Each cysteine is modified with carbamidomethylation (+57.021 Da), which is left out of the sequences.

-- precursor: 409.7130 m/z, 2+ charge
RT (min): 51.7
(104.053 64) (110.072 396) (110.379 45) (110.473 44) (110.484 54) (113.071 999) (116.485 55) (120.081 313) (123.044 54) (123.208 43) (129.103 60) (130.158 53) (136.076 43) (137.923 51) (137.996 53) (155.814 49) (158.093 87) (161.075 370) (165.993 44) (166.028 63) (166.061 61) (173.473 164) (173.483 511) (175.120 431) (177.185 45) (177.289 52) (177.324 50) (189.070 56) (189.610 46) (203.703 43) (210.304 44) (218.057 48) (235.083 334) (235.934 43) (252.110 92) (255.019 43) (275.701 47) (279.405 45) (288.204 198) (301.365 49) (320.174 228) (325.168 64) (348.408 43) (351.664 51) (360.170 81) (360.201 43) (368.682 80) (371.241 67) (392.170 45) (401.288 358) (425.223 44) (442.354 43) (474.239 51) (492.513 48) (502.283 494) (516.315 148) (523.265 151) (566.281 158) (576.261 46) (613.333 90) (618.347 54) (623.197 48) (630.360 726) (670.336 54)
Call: GMNDLLR
Match probability: 0.99
Modified residues: none
Molecular formula: C33H59N11O11S
Monoisotopic mass: 817.4116 Da
Precursor mass error: -0.2 ppm
Explained intensity: 30%
Bonds covered: 5 of 6
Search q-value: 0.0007
From protein: Nucleoid-associated protein DVU_3199 (DVU_3199, Q725L4)
Location: 3-9
Protein's organism: Nitratidesulfovibrio vulgaris
Measured neutral mass: 817.411 Da
Residues the ladder does not order: G1-M2
Fragment assignments:
104.053  Imm-M
158.093  y1-NH3
161.075  a2
175.120  y1
189.070  b2
288.204  y2
401.288  y3
516.315  y4
613.333  y5-NH3
630.360  y5

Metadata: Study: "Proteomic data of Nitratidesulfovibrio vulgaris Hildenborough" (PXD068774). organism=Nitratidesulfovibrio vulgaris str. Hildenborough. Cell pellets freeze-thaw lysed, deoxycholate, DTT/IAA, in-solution trypsin digestion, BSA spike, C18 ziptip desalting; nanoLC C18 120-min gradient, Orbitrap Fusion positive mode, CID MS2 in ion trap, label-free. For digestion, trypsin was used. These are HCD spectra acquired on Orbitrap Fusion.